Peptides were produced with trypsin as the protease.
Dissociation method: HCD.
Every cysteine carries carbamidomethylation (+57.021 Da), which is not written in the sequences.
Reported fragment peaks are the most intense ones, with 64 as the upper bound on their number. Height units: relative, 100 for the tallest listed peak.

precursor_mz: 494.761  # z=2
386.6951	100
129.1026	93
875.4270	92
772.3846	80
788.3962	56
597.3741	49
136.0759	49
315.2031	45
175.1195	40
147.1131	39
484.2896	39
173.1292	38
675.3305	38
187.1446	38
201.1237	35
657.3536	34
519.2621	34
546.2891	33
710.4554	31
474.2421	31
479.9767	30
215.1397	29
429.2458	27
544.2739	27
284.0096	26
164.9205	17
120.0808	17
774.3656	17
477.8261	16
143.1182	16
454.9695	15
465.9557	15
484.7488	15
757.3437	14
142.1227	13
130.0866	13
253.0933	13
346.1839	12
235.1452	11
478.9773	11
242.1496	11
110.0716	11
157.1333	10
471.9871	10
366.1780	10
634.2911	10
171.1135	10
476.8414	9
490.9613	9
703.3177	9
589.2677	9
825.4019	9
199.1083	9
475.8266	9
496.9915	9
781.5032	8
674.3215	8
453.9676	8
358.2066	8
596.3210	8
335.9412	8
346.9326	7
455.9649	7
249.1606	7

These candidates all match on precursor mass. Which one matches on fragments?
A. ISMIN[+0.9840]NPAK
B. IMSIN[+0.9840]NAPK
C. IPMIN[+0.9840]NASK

Option A. Matches (b and y ions) = 9 for A, 7 for B and 2 for C.

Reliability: highly likely
Alternatives: ISMINN[+0.9840]PAK | less likely
Peak annotations for the leading candidate: {"y1-H2O": 129.1026, "y1-NH3": 130.0866, "y1": 147.1131, "a2": 173.1292, "b2": 201.1237, "y3": 315.2031, "y4": 429.2458, "y5": 544.2739, "y6": 657.3536, "b6": 674.3215, "y7": 788.3962, "y8": 875.4270}